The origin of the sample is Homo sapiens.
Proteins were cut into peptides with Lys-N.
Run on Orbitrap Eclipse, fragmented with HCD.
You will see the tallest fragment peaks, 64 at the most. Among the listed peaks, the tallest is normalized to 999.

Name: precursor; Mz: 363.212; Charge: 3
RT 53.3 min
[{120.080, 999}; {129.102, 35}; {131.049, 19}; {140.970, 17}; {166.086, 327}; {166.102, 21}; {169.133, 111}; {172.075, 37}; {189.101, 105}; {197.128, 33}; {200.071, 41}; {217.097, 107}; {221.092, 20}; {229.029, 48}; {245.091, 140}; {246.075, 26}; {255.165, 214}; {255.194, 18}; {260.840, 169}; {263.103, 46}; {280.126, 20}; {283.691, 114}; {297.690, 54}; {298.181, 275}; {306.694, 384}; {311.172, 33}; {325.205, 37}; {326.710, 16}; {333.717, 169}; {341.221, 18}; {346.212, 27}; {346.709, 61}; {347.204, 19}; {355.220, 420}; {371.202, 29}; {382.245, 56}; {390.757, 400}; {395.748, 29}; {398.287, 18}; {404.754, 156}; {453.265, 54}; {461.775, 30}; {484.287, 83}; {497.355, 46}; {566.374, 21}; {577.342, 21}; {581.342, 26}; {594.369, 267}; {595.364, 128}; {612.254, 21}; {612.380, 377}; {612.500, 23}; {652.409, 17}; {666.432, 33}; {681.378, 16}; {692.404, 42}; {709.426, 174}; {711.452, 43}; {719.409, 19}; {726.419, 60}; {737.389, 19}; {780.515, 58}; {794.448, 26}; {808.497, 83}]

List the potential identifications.
KLRVDPVNF, confident

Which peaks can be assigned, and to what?
166.086	y1
280.126	y2
398.287	b3
497.355	b4
612.380	b5
306.694	b5^2
709.426	b6
355.220	b6^2
808.497	b7
404.754	b7^2
461.775	b8^2
263.103	y2-17
594.369	b5-18
297.690	b5-18^2
298.181	b5-17^2
692.404	b6-17
346.212	b6-18^2
346.709	b6-17^2
395.748	b7-18^2
453.265	b8-17^2
169.133	internal PV-28
197.128	internal PV
311.172	internal PVN
371.202	internal RVD
484.287	internal LRVD
120.080	imm(F)

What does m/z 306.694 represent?
What appears at m/z 306.694 is b5^2, namely the first 5 residues (KLRVD), charge 2+.

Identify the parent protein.
Hemoglobin subunit alpha (HBA1, P69905), residues 91 to 99; it is shared, with other genes numbering 1.

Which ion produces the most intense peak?
The ion observed at m/z 120.080 is imm(F). It represents the immonium ion of phenylalanine.

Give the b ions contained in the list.
b3, b4, b5, b6, b7 and b8.